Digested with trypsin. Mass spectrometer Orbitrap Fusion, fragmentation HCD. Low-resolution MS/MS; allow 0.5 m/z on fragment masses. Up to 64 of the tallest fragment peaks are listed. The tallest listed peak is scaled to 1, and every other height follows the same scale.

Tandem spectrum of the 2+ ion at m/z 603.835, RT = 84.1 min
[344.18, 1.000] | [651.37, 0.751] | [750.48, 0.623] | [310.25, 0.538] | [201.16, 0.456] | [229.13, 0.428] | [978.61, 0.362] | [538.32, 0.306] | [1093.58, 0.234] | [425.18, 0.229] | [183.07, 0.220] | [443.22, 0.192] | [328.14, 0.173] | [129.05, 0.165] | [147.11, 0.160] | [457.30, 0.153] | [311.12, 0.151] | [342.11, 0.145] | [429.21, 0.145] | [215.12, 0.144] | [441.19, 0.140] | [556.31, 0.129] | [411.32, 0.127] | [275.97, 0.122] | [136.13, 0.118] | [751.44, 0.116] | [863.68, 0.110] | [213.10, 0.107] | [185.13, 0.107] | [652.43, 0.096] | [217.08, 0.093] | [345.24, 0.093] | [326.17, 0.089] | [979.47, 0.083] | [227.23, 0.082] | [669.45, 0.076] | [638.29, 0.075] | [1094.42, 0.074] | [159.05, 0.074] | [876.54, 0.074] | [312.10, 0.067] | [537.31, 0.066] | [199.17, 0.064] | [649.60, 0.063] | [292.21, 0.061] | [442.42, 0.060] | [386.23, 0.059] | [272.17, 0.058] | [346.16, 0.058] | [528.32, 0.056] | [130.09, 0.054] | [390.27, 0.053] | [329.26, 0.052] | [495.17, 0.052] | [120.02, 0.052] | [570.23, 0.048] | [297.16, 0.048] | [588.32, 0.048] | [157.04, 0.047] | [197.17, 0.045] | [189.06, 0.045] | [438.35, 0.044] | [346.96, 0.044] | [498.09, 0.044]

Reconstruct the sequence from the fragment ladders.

Precursor m/z = 603.835, charge = 2+, neutral mass = 1205.655 Da.

We read the y series from the C-terminus, starting from water plus a proton (19.018):
y1 147.11: +128.09 = K/Q
y2 310.25: +163.14 = Y
y3 425.18: +114.93 = D
y4 538.32: +113.14 = L/I
y5 651.37: +113.05 = L/I
y6 750.48: +99.11 = V
y7 863.68: +113.20 = L/I
y8 978.61: +114.93 = D
y9 1093.58: +114.97 = D
What remains between the final y ion and the whole peptide (MH+)? 113.08 = L/I

From a start of one proton (1.007), the b ions read from the N-terminal end:
b2 229.13: +228.12 = a gap that fits D + L/I, or E + V, or M + P, or N + N (order open)
b3 344.18: +115.05 = D
b4 457.30: +113.12 = L/I
b5 556.31: +99.01 = V
b6 669.45: +113.14 = L/I

Answer: the peptide is IDDLVLLDYK, with calculated mass 1205.654 Da. Caveat: nothing in these steps tells L from I or K from Q.

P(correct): 99%
Peaks accounted for: y1-H2O (129.05); Imm-Y (136.13); y1 (147.11); a2 (201.16); b2 (229.13); y2-H2O (292.21); y2 (310.25); b3-H2O (326.17); b3 (344.18); y3 (425.18); a4 (429.21); b4 (457.30); a5 (528.32); y4 (538.32); b5 (556.31); y5 (651.37); y5 isotope (652.43); b6 (669.45); y6 (750.48); y6 isotope (751.44); y7 (863.68); y8 (978.61); y8 isotope (979.47); y9 (1093.58); y9 isotope (1094.42)